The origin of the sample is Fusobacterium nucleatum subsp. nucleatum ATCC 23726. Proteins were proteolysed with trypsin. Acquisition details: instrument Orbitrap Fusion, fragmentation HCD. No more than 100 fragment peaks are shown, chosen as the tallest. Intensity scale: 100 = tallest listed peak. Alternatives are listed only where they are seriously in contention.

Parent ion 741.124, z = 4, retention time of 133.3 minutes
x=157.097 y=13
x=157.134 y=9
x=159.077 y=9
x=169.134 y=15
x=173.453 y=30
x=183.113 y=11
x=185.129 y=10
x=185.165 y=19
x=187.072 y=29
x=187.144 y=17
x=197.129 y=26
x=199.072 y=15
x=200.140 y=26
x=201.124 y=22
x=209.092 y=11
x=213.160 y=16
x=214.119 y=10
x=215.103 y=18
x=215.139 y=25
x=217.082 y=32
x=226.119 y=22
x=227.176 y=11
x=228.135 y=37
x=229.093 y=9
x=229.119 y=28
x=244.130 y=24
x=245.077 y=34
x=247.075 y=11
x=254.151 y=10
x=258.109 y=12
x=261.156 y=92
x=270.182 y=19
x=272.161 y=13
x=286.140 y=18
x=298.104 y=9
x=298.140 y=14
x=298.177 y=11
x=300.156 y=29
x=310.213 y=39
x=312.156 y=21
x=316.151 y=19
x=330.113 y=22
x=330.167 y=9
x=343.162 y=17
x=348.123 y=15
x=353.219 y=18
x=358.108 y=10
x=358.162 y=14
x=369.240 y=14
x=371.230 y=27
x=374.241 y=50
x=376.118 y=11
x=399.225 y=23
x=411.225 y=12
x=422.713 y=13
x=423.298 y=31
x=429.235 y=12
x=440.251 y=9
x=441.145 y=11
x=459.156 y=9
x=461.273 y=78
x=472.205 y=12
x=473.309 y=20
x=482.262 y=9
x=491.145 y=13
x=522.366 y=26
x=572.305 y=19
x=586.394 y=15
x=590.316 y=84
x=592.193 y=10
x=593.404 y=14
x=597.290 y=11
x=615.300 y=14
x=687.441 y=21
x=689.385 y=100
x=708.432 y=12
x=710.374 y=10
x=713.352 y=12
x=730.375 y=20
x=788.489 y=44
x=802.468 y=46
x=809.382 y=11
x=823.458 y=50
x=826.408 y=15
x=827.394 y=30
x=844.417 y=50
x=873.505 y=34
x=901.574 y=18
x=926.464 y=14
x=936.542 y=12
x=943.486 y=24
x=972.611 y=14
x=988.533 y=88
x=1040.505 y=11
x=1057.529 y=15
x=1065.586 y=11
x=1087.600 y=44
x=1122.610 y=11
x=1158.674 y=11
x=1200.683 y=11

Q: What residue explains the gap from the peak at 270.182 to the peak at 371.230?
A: A difference of 101.048 is observed; it matches threonine (T), residue mass 101.048.

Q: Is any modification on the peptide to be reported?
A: No.

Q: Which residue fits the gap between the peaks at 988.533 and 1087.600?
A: They sit 99.067 apart, and that matches valine (V) (residue mass 99.068).

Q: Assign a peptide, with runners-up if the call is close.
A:
1. VGLTSSANNVNLDEMDTLVDALVESLNK (very strong, 99%)

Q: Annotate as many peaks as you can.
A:
| m/z | ion |
|---|---|
| 157.097 | b2 |
| 157.134 | internal AL-CO |
| 159.077 | internal SA |
| 183.113 | internal SL-H2O |
| 185.129 | internal AL |
| 185.165 | internal LV-CO |
| 187.072 | internal DA |
| 187.144 | internal LT-CO |
| 197.129 | internal LT-H2O |
| 199.072 | internal DT-H2O |
| 200.140 | internal NL-CO |
| 201.124 | internal SL |
| 213.160 | internal LV |
| 214.119 | internal NV |
| 215.103 | internal VD |
| 215.139 | internal LT |
| 217.082 | internal DT |
| 228.135 | internal NL |
| 229.093 | internal NN |
| 229.119 | internal LD |
| 244.130 | y2-NH3 |
| 245.077 | internal DE |
| 247.075 | internal MD |
| 254.151 | internal GLT-H2O |
| 261.156 | y2 |
| 270.182 | b3 |
| 272.161 | internal GLT |
| 286.140 | internal VDA |
| 298.140 | internal VES-H2O |
| 300.156 | internal DAL |
| 312.156 | internal DTL-H2O |
| 316.151 | internal VES |
| 330.113 | internal MDT-H2O |
| 330.167 | internal DTL |
| 343.162 | internal NLD |
| 348.123 | internal MDT |
| 353.219 | b4-H2O |
| 358.108 | internal DEM-H2O |
| 358.162 | internal LDE |
| 371.230 | b4 |
| 374.241 | y3 |
| 376.118 | internal DEM |
| 399.225 | internal LVDA |
| 429.235 | internal DTLV |
| 440.251 | b5-H2O |
| 461.273 | y4 |
| 472.205 | internal NLDE |
| 491.145 | internal DEMD |
| 572.305 | y5-H2O |
| 590.316 | y5 |
| 689.385 | y6 |
| 713.352 | b8-NH3 |
| 730.375 | b8 |
| 802.468 | y7 |
| 826.408 | b9-H2O |
| 827.394 | b9-NH3 |
| 844.417 | b9 |
| 873.505 | y8 |
| 926.464 | b10-NH3 |
| 943.486 | b10 |
| 988.533 | y9 |
| 1040.505 | b11-NH3 |
| 1057.529 | b11 |
| 1087.600 | y10 |
| 1200.683 | y11 |